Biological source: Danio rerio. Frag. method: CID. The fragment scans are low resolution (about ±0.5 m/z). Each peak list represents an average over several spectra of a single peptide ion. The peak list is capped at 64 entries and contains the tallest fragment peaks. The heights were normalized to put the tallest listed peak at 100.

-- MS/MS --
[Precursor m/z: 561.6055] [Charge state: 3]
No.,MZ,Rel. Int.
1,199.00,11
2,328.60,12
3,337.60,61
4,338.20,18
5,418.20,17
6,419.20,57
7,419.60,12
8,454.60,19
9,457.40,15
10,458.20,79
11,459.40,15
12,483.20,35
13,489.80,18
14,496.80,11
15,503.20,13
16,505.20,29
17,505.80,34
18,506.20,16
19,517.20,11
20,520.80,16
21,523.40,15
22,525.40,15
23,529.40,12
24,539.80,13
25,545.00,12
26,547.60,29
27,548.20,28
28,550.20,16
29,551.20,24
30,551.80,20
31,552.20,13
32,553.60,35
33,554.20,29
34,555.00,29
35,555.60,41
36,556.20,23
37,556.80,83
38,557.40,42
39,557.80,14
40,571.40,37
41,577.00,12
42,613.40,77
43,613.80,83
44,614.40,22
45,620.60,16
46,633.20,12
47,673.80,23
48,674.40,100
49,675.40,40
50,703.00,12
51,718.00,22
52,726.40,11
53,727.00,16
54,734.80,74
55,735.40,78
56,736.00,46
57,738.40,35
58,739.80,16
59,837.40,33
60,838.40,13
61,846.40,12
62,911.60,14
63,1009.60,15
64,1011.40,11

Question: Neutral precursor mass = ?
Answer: 1681.795 Da, which is the difference m/z − 1.00728 multiplied by 3.

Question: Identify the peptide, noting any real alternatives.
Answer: DVSGVLFQYPDTEGR [near certain, 99%]

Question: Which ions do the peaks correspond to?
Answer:
419.20  y7²⁺
458.20  b5
459.40  b5+i
483.20  y8²⁺
505.20  b9²⁺
545.00  b10-H2O²⁺
553.60  b10²⁺
555.60  precursor-H2O³⁺
556.80  y9²⁺
571.40  b6
613.40  y10²⁺
674.40  y6
675.40  y6+i
734.80  y13²⁺
837.40  y7
838.40  y7+i
846.40  b8
1009.60  b9